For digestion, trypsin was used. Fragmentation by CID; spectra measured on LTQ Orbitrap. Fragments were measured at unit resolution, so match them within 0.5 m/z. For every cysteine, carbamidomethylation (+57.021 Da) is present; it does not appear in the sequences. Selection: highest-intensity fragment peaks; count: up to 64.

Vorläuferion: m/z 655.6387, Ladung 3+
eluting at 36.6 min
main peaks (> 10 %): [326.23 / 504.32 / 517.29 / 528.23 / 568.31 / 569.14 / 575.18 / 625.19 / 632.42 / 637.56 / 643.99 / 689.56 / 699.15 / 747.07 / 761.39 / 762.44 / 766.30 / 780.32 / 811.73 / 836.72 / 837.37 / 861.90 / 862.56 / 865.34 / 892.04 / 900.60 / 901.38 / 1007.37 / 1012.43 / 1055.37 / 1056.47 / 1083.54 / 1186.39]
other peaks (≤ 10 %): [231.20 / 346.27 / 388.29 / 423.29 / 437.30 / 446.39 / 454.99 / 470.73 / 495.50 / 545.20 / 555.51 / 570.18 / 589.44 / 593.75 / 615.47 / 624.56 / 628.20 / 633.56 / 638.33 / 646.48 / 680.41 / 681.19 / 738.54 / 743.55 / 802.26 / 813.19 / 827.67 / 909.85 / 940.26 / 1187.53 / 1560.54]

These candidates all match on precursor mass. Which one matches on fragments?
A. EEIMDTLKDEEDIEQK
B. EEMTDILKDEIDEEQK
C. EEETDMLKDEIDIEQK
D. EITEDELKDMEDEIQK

D; EITEDELKDMEDEIQK. Matches among the b and y ions: 4 for A, 3 for B, 9 for C and 15 for D.

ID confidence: 0.99
Peaks accounted for:
y12²⁺	747.07
y13²⁺	811.73
y6	761.39
y14³⁺	575.18
y14²⁺	861.90
y5	632.42
y10²⁺	625.19
y9²⁺	568.31
b6-H2O	699.15
b9-H2O²⁺	528.23
y11²⁺	689.56
y8	1007.37
y8²⁺	504.32
b13-H2O²⁺	780.32
y6+i	762.44
b3-H2O	326.23
y4	517.29
b10-H2O²⁺	593.75
y11-H2O²⁺	680.41
b8-H2O²⁺	470.73
y3	388.29
y5+i	633.56
y6-H2O	743.55